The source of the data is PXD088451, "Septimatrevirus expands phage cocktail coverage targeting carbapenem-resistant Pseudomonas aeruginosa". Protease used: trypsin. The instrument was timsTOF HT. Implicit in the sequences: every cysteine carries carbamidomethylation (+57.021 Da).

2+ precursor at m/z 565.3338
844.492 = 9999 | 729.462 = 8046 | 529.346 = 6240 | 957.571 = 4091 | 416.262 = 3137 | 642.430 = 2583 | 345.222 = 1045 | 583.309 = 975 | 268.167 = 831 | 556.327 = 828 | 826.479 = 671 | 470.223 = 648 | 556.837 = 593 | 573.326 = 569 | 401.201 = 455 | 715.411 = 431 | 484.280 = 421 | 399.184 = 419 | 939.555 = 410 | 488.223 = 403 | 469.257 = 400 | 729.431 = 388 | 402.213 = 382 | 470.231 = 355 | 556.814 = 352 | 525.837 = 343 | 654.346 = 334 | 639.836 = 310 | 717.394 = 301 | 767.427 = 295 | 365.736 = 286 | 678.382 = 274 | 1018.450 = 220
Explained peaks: b3-H2O = 268.167; y3 = 345.222; b4 = 401.201; y4 = 416.262; b5-H2O = 470.223; y5 = 529.346; precursor-H2O++ = 556.327; precursor-NH3++ = 556.814; b6-H2O = 583.309; y6 = 642.430; y7 = 729.462; b8-H2O = 767.427; y8-H2O = 826.479; y8 = 844.492; y9-H2O = 939.555; y9 = 957.571
Leading candidate: ATLDSLLAGIR [almost certain]
PTMs: none
Formula: C49H88N14O16
Monoisotopic mass: 1128.6503 Da
Precursor mass error: +2.5 ppm
Intensity explained: 86%
Bond coverage: 7 of 10
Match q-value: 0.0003